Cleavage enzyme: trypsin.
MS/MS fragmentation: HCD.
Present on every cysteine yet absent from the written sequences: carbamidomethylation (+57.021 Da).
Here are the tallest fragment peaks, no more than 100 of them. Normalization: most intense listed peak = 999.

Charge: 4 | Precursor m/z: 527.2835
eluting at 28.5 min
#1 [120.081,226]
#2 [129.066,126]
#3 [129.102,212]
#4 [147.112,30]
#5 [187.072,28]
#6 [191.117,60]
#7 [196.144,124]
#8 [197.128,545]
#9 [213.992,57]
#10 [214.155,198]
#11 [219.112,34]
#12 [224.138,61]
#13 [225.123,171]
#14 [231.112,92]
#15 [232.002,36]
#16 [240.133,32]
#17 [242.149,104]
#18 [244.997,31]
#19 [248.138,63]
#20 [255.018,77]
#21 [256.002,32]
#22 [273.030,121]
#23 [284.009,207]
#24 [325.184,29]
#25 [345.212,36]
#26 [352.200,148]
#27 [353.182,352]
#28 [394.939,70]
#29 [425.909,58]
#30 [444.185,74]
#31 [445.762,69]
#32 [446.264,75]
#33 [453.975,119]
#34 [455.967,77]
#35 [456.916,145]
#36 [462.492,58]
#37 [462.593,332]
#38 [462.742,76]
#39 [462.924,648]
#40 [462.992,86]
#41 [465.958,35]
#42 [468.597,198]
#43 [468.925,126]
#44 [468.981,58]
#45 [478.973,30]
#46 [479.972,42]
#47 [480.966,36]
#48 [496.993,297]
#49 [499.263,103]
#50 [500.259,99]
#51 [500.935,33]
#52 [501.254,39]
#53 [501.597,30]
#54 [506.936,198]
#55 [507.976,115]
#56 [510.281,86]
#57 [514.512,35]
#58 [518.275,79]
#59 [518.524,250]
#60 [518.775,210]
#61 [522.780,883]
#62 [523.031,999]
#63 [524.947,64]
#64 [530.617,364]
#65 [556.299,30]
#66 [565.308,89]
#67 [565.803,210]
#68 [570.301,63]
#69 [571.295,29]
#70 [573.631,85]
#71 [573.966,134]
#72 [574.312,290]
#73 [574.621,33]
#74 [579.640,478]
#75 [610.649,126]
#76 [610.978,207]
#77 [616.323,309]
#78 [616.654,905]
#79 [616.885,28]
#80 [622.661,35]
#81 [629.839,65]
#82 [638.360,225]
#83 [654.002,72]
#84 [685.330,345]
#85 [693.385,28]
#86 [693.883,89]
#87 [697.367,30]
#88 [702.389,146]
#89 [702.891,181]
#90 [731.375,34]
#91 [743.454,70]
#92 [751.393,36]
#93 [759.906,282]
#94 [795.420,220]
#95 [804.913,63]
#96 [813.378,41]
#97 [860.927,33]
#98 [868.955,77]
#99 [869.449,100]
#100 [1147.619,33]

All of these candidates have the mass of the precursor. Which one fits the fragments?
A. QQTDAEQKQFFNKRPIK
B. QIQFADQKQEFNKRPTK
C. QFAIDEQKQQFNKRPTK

Answer: B
Matches (b and y ions) = 3 for A, 19 for B and 5 for C.

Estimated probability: 0.99
Matched peaks:
120.081	imm(F)
129.102	y1-H2O
147.112	y1
187.072	internal-AD
191.117	internal-FA-CO
214.155	a2
219.112	internal-FA
224.138	b2-H2O
225.123	b2-NH3
242.149	b2
345.212	y3
352.200	b3-H2O
353.182	b3-NH3
425.909	y10^3+
445.762	y7^2+
446.264	y7^2+ M+1
468.597	y11^3+
499.263	b4-H2O
506.936	y12^3+
510.281	y8^2+
522.780	parent-H2O^4+
523.031	parent-H2O^4+ M+1
530.617	y13^3+
565.308	y9-H2O^2+
565.803	y9-NH3^2+
570.301	b5-H2O
574.312	y9^2+
579.640	y14^3+
638.360	y10^2+
654.002	b16^3+
685.330	b6-H2O
693.385	y11-H2O^2+
702.389	y11^2+
702.891	y11^2+ M+1
743.454	y6
751.393	y12-NH3^2+
759.906	y12^2+
795.420	y13^2+
813.378	b7-H2O
868.955	y14^2+
869.449	y14^2+ M+1
1147.619	y9